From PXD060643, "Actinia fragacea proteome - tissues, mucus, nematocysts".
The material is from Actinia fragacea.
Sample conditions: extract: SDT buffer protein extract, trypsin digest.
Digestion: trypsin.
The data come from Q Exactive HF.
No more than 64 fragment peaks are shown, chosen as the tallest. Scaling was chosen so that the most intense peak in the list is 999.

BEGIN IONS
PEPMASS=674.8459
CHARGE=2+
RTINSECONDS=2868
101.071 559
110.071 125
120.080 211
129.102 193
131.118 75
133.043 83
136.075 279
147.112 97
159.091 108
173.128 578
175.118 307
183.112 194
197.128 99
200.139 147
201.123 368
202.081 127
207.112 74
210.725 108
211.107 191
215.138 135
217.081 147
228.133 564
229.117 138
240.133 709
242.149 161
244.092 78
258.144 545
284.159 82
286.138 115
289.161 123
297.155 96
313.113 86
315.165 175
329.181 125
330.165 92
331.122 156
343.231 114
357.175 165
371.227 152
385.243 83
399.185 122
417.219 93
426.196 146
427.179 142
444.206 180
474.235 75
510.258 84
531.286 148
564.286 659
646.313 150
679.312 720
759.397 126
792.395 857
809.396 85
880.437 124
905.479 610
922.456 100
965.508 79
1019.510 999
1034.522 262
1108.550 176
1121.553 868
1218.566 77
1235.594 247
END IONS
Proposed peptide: INSELLDFQNR
Certainty: 99%
Next best: none
Mods: none; Molecular formula: C58H93N17O20; Error: -0.8 ppm; Bonds covered: 10 of 10; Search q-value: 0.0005; Stretches of unproven order: none
Assignments: 1121.553: y9+, 792.395: y6+, 679.312: y5+, 564.286: y4+, 905.479: y7+, 228.133: b2+, 101.071: imm. Q, 201.123: internal LD-CO, 175.118: y1+, 1034.522: y8+, 1235.594: y10+, 120.080: imm. F, 211.107: b2-NH3+, 444.206: b4+, 315.165: b3+, 331.122: internal NSE, 200.139: a2+, 217.081: internal SE, 426.196: b4-H2O+, 427.179: b4-NH3+, 229.117: internal LD, 202.081: internal NS, 289.161: y2+, 297.155: b3-H2O+, 417.219: y3+, 330.165: internal SEL, 313.113: internal NSE-H2O, 1218.566: y10-NH3+